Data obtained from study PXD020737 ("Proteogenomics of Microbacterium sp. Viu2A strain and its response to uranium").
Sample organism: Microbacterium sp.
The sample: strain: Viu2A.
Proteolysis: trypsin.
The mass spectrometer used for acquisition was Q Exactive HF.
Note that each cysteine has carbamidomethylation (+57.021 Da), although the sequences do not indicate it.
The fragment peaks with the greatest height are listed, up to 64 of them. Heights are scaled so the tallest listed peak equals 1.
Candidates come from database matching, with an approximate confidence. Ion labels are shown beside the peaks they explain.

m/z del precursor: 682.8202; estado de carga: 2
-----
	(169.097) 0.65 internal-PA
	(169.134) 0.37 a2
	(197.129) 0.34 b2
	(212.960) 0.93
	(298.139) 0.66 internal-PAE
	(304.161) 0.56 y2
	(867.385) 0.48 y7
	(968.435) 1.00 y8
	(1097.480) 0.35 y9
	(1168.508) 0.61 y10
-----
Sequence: VPAETAFETDER, high, 90%
Modifications: none
Monoisotopic mass: 1363.6256 Da
Precursor mass error: +0.2 ppm
Matched intensity: 84%
Cleavages seen: 5 of 11